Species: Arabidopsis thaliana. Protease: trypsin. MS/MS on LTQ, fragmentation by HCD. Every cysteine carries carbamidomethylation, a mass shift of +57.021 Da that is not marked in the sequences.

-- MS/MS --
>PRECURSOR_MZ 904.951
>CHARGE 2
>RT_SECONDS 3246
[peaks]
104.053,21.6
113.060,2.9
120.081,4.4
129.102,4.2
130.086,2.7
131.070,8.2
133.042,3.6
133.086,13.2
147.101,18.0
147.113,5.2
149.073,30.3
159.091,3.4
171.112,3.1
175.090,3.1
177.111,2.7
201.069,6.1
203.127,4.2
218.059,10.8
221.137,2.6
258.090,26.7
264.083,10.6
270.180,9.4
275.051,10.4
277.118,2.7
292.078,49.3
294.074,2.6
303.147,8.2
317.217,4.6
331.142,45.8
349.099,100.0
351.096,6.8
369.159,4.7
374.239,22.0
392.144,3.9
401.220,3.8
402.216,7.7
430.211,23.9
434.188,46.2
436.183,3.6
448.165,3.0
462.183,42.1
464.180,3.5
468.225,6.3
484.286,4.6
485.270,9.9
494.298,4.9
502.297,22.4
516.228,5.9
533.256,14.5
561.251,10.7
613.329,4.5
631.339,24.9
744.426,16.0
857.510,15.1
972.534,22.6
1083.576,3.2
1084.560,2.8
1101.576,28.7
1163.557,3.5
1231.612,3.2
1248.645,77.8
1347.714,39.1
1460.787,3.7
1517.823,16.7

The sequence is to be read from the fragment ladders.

Precursor record: m/z 904.951 | charge 2+ | neutral mass 1807.887 Da.

y series, reading in from the C-terminus, initial value water plus a proton (19.018):
y1 147.113: +128.095 = K
y3 317.217: +170.104 = tentatively A + V, or G + L/I, order unknown
y4 374.239: +57.022 = G
y5 502.297: +128.058 = Q
y6 631.339: +129.042 = E
y7 744.426: +113.087 = L/I
y8 857.510: +113.084 = L/I
y9 972.534: +115.024 = D
y10 1101.576: +129.042 = E
y11 1248.645: +147.069 = F
y12 1347.714: +99.069 = V
y13 1460.787: +113.073 = L/I
y14 1517.823: +57.036 = G
Remaining mass between the last y ion and MH+: 291.07 = tentatively C(+57.02) + M, order unknown

b series | from N-terminus | start H+ (1.007):
b2 292.078: +291.071 = tentatively C(+57.02) + M, order unknown
b3 349.099: +57.021 = G
b4 462.183: +113.084 = L/I
b5 561.251: +99.068 = V

These singly charged ions give only part of the sequence: <gap 291.071>GLVFEDLLEQG<gap 170.104>K. Read L as L or I.

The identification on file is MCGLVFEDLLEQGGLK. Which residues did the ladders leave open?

The gap of 291.071 is MC(+57.02), calculated 291.071.
The gap of 170.104 is GL, calculated 170.106.
Total: 1807.885 Da calculated, 1807.887 Da from the precursor.

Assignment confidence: 0.99
Peak labels: y1+ at 147.113, y3+ at 317.217, y4+ at 374.239, y5+ at 502.297, y6+ at 631.339, y7+ at 744.426, y8+ at 857.510, y9+ at 972.534, y10+ at 1101.576, y11+ at 1248.645, y12+ at 1347.714, y13+ at 1460.787, y14+ at 1517.823, b2+ at 292.078, b3+ at 349.099, b4+ at 462.183, b5+ at 561.251, y1-H2O+ at 129.102, y1-NH3+ at 130.086, y5-NH3+ at 485.270, y6-H2O+ at 613.329, y10-H2O+ at 1083.576, y10-NH3+ at 1084.560, y11-NH3+ at 1231.612, a2+ at 264.083, a4+ at 434.188, a5+ at 533.256, int. GL at 171.112, int. CG at 218.059, int. GLV at 270.180, int. FE at 277.118, int. CGL at 331.142, int. FED at 392.144, int. CGLV at 430.211, imm. M at 104.053, imm. F at 120.081, imm. C(cam) at 133.042